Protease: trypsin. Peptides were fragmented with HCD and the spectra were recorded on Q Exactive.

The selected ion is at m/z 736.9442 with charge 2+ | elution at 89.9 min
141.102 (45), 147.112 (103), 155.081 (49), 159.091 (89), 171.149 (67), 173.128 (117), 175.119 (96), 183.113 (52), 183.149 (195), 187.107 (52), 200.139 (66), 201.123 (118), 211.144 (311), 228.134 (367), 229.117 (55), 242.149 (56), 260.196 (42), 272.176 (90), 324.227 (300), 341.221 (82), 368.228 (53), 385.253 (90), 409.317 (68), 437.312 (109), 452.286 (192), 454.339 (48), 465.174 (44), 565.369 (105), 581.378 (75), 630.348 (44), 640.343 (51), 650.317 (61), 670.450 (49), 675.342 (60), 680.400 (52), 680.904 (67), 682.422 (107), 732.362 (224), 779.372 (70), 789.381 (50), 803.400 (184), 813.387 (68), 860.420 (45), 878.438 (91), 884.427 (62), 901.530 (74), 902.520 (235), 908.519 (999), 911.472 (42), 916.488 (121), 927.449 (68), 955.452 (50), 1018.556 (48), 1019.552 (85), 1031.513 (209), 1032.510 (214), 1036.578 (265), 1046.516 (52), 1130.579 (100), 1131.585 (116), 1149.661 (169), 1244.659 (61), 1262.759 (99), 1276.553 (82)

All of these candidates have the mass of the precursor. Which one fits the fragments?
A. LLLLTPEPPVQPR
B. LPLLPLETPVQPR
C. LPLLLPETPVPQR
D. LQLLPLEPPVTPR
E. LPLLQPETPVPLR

It's E: LPLLQPETPVPLR. Ion matches (b and y): 3 for A, 9 for B, 8 for C, 6 for D and 13 for E.

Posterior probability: 99%
Assignments: 908.519 -> y8, 211.144 -> b2, 324.227 -> b3, 1036.578 -> y9, 183.149 -> a2, 452.286 -> internal PLLQ, 1149.661 -> y10, 437.312 -> b4, 682.422 -> y6, 565.369 -> b5, 1262.759 -> y11, 175.119 -> y1, 385.253 -> y3, 1019.552 -> y9-NH3, 581.378 -> y5, 409.317 -> a4, 680.904 -> y12^2+ isotope, 242.149 -> internal LQ, 368.228 -> y3-NH3, 680.400 -> y12^2+, 1018.556 -> y9-H2O
Further peaks fit a co-eluting peptide: LNLVDLAGSENIGR (2+), giving 228.134 -> b2, 675.342 -> y6, 732.362 -> y7, 803.400 -> y8, 916.488 -> y9, 1031.513 -> y10, 1130.579 -> y11